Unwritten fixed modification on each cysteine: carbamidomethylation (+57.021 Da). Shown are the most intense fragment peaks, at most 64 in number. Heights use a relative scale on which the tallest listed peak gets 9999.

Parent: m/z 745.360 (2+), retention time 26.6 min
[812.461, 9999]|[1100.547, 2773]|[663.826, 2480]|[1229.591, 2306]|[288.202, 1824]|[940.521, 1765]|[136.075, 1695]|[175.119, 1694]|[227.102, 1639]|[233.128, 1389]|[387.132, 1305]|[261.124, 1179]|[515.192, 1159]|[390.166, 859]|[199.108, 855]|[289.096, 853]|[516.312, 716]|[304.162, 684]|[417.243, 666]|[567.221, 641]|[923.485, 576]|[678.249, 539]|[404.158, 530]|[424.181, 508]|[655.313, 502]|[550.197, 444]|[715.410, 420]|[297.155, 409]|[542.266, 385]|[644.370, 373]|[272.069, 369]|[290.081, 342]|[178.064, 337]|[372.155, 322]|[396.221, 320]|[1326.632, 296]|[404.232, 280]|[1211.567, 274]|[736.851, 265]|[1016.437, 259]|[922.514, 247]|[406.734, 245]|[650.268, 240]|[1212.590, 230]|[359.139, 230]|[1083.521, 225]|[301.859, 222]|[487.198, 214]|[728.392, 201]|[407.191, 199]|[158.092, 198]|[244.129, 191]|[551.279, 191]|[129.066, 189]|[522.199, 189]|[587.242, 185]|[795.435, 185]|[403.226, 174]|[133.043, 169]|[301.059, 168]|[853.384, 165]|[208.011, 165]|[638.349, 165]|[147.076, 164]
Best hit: YPECQPAQVIER
Confidence in the match: confident, 99%
Modified residues: only the fixed ones | Chemical formula: C64H100N18O21S | Matched intensity: 85% | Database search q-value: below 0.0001 | Residues the ladder does not order: none
Peak assignments: y1 at 175.119, y2 at 304.162, y3 at 417.243, y4 at 516.312, y5 at 644.370, y6 at 715.410, y7 at 812.461, y7^2 at 406.734, y8 at 940.521, y9 at 1100.547, y10 at 1229.591, y11 at 1326.632, y11^2 at 663.826, b2 at 261.124, b3 at 390.166, b4 at 550.197, b5 at 678.249, y1-NH3 at 158.092, y7-NH3 at 795.435, y8-H2O at 922.514, y8-NH3 at 923.485, y9-NH3 at 1083.521, y9-NH3^2 at 542.266, y10-H2O at 1211.567, y11-NH3^2 at 655.313, b3-H2O at 372.155, a2 at 233.128, a4 at 522.199, prec-NH3^2 at 736.851, int. PE-CO at 199.108, int. PE at 227.102, int. EC-H2O at 272.069, int. CQ at 289.096, int. EC at 290.081, int. QPA at 297.155, int. PEC at 387.132, int. PAQV at 396.221, int. PECQ at 515.192, int. PAQVIE at 638.349, imm C(cam) at 133.043, imm Y at 136.075

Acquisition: Proteolysis was carried out with trypsin. Tandem mass spectra were obtained on Q Exactive by means of HCD fragmentation.